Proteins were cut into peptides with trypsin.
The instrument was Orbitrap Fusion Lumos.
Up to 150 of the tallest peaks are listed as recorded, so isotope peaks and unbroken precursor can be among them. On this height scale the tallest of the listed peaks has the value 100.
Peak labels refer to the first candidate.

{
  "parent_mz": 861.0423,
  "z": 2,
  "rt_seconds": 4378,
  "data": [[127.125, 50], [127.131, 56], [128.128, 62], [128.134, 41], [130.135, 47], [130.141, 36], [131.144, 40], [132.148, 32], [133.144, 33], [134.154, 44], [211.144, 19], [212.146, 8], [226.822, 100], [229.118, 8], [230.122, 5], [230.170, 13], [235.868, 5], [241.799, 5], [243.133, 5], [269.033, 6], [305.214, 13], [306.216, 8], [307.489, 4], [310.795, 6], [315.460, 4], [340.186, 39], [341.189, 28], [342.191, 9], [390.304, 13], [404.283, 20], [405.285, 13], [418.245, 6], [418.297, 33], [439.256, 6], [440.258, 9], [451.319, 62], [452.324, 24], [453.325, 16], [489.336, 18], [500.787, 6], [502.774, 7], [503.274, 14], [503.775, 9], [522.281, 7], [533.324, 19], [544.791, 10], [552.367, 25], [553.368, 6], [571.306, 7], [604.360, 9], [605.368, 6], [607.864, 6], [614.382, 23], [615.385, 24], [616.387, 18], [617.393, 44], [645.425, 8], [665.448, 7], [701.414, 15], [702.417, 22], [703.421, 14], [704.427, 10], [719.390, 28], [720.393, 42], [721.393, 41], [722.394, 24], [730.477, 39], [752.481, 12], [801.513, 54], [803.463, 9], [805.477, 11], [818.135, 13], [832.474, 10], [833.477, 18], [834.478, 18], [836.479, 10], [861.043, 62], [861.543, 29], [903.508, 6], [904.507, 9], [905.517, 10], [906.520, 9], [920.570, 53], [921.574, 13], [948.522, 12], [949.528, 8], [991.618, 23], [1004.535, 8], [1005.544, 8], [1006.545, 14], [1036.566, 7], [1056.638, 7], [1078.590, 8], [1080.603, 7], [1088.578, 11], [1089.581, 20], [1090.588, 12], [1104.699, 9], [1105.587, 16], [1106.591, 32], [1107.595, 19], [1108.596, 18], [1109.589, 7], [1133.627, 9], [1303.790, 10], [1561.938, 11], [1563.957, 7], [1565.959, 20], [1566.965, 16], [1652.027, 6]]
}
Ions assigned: y1 = 451.32, y2 = 552.37, y3 = 665.45, y4 = 752.48, y6 = 920.57, y7 = 991.62, y8 = 1104.70, y10 = 1303.79, b1 = 418.30, b2 = 489.34, b3 = 617.39, b4 = 730.48, b5 = 801.51, b8 = 1056.64, a1 = 390.30, parent 2+ = 861.04, tag ion = 305.21, reporter ion = 127.13, reporter ion = 127.13, reporter ion = 128.13, reporter ion = 128.13, reporter ion = 130.14, reporter ion = 130.14, reporter ion = 131.14, reporter ion = 132.15, reporter ion = 133.14, reporter ion = 134.15, y1 isotope = 452.32, y2 isotope = 553.37, parent 2+ isotope = 861.54, y6 isotope = 921.57
Top hit: (tmtpro)-LAQLAPASITK(tmtpro) (0.99)
Modified residues: a TMTpro tag on the N-terminus and a TMTpro tag on K11; Molecular formula: C66[13C]14H139N15[15N]4O21; Calculated monoisotopic mass: 1720.0744 Da; Bonds covered: 9 of 10; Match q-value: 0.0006; Order not shown by the fragments: P6-A7